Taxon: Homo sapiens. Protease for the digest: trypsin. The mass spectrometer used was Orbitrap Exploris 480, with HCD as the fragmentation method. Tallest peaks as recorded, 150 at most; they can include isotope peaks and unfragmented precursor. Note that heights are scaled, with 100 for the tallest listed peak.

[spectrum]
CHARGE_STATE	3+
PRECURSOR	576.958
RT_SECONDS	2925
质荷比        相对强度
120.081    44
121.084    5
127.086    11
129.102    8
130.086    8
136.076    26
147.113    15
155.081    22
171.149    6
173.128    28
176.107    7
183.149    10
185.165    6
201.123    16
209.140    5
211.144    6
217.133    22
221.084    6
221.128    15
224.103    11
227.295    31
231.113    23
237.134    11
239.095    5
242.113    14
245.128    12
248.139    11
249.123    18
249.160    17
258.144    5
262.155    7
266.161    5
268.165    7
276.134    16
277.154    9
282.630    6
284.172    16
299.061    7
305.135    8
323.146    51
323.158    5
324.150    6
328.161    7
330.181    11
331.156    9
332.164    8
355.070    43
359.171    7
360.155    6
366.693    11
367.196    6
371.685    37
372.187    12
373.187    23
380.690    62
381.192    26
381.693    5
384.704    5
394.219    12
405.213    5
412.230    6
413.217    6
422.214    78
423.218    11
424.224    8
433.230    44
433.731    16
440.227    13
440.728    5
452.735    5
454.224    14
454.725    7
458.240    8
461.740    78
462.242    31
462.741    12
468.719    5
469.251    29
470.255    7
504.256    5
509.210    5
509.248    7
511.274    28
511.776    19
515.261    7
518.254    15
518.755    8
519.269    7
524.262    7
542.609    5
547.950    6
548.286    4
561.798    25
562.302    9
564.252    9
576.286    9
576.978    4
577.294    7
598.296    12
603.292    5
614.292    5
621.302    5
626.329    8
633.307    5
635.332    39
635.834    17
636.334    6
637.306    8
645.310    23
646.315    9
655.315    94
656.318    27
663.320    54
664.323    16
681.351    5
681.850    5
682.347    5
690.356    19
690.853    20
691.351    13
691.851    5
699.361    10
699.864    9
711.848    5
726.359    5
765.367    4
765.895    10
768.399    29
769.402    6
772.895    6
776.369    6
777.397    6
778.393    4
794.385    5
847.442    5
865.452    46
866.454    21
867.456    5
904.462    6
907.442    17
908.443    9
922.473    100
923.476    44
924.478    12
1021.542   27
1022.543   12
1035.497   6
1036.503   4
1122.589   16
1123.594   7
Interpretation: SPFQFTVGPLGEGGAHK
Estimated confidence: probable, 90%
Runners-up: none
PTMs: none; Theoretical neutral mass: 1727.8631 Da; Backbone bonds with an ion: 15 of 16; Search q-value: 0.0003; Cleavage: one end was not made by the enzyme
What each peak is: immonium F 120.081, immonium F 13C 121.084, int(GP-CO) 127.086, y1-H2O 129.102, y1-NH3 130.086, y1 147.113, int(GP) 155.081, int(TV-CO) 173.128, int(PL-CO) 183.149, int(TV) 201.123, int(PL) 211.144, int(PF-CO) 217.133, int(FT-CO) 221.128, int(FT-H2O) 231.113, int(PF) 245.128, int(FQ-CO) 248.139, int(FT) 249.123, int(TVG) 258.144, y2-H2O 266.161, int(GPL) 268.165, int(FQ) 276.134, y2 284.172, int(GGAH) 323.146, int(GGAH) 13C 324.150, y7++ 328.161, b3 332.164, int(PFQ) 373.187, y8++ 384.704, y4-H2O 394.219, int(FTVG) 405.213, y4 412.230, y9++ 433.230, y9++ 13C 433.731, y10-H2O++ 452.735, y10++ 461.740, y10++ 13C 462.242, y10++ 13C2 462.741, y5 469.251, y5 13C 470.255, y11++ 511.274, y11++ 13C 511.776, y16+++ 547.950, y16+++ 13C 548.286, y12++ 561.798, y12++ 13C 562.302, y6 598.296, int(PFQFT) 621.302, y13-H2O++ 626.329, y13++ 635.332, y13++ 13C 635.834, y13++ 13C2 636.334, y7-H2O 637.306, y7 655.315, y7 13C 656.318, y14-H2O++ 690.356, y14-NH3++ 690.853, y14-NH3++ 13C 691.351, y14-NH3++ 13C2 691.851, y14++ 699.361, y14++ 13C 699.864, y8 768.399, y8 13C 769.402, y15++ 772.895, y9-H2O 847.442, y9 865.452, y9 13C 866.454, y9 13C2 867.456, y10-H2O 904.462, y10 922.473, y10 13C 923.476, y10 13C2 924.478, y11 1021.542, y11 13C 1022.543, y12 1122.589, y12 13C 1123.594